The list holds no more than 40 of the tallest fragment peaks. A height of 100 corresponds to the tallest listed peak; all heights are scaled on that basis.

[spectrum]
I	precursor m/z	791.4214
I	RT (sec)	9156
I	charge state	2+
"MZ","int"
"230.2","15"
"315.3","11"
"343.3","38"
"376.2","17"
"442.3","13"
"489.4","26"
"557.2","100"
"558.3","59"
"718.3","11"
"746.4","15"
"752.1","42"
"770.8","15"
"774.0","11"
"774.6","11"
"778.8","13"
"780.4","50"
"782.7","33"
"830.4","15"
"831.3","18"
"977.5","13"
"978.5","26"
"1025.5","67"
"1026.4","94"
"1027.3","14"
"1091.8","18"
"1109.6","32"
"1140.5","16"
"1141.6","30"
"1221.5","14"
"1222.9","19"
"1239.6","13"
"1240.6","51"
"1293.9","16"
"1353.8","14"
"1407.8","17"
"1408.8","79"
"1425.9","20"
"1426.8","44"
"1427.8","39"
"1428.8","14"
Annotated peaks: b3 at 557.2, y8 at 1025.5, y6 at 752.1, b1 at 343.3, parent-H2O 2+ at 782.7, b10 at 1407.8, y9 at 1140.5, b5 at 830.4, b8 or y10-H2O at 1221.5, b6 at 977.5, y10 at 1239.6, b2 at 442.3, a1 at 315.3
Call: [+229.1629]-LVDC[+57.0215]LFMLADR
Confidence: high
Modifications: a TMT 6/10/11-plex tag on the N-terminus and carbamidomethylation on C4
Elemental formula: C67[13C]4H117N16[15N]O19S2
Matched intensity: 34%
Backbone bonds with an ion: 6 of 10
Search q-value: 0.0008
Protein match: Calponin-homology (CH) domain-containing protein (PAPYR_3767, A0ABQ8UPT1)
Residues: 128-138
Protein's organism: Paratrimastix pyriformis
Residues the ladder does not order: C4-L5, M7-D10

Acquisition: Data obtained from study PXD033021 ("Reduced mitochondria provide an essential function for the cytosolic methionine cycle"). This sample is of Paratrimastix pyriformis origin. Experimental condition: material: cells; tmt channels: differential centrifugation subcellular fractions (LOPIT). The enzyme used for digestion was trypsin. Spectra from Orbitrap Fusion, fragmentation method CID. Fragments were measured at unit resolution, so match them within 0.5 m/z.